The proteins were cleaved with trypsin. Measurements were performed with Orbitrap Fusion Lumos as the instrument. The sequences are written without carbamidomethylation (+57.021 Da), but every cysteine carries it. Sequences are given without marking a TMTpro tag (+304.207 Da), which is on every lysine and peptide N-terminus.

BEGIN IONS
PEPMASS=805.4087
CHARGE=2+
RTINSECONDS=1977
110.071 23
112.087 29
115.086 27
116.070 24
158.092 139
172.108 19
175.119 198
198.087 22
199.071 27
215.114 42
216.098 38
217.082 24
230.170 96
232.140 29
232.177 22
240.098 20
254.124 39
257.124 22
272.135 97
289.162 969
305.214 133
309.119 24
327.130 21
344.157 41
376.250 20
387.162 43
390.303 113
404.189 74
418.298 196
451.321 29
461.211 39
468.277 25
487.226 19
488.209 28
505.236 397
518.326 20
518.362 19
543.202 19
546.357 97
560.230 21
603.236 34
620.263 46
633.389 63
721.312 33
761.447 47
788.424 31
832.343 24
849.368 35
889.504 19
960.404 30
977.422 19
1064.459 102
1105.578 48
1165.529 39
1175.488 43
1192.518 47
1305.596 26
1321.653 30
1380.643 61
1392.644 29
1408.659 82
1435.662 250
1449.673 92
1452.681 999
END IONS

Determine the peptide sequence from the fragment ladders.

Precursor m/z 805.4087, charge 2+, neutral mass 1608.803 Da.

y ladder, starting at 19.018 for water plus a proton, read from the C-terminus:
y1 175.119: +156.101 = R
y2 232.140: +57.021 = G
y3 289.162: +57.022 = G
y4 404.189: +115.027 = D
y5 505.236: +101.047 = T
y6 620.263: +115.027 = D
y7 721.312: +101.049 = T
y8 849.368: +128.056 = Q
y9 977.422: +128.054 = Q
y10 1064.459: +87.037 = S
y11 1192.518: +128.059 = Q
The last y ion falls 417.29 short of MH+, which corresponds to L/I with the terminal +304.21

b-ion ladder, read starting at the N-terminus, from a single proton (1.007):
b1 418.298: +417.291 = L/I with the terminal +304.21
b2 546.357: +128.059 = Q
b3 633.389: +87.032 = S
b4 761.447: +128.058 = Q
b5 889.504: +128.057 = Q
b7 1105.578: +216.074 = maybe D + T, or E + S; order not shown
b9 1321.653: +216.075 = maybe D + T, or E + S; order not shown
MH+ - H2O - last b ion: 270.15 = maybe N + R; order not shown

Calculated mass 1608.803 Da; matched peptide LQSQQTDTDGGR. The ladders do not distinguish L from I.

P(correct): 99%
Marked peaks:
112.087 R-NH3 immonium
158.092 y1-NH3
175.119 y1
198.087 QS-H2O internal
199.071 TD-H2O internal
215.114 y2-NH3
216.098 QS internal
217.082 TD internal
232.140 y2
257.124 QQ internal
272.135 y3-NH3
289.162 y3
305.214 cleaved tag
344.157 QSQ internal
387.162 y4-NH3
390.303 a1
404.189 y4
418.298 b1
487.226 y5-H2O
488.209 y5-NH3
505.236 y5
518.362 a2
546.357 b2
603.236 y6-NH3
620.263 y6
633.389 b3
721.312 y7
761.447 b4
832.343 y8-NH3
849.368 y8
889.504 b5
960.404 y9-NH3
977.422 y9
1064.459 y10
1105.578 b7
1175.488 y11-NH3
1192.518 y11
1321.653 b9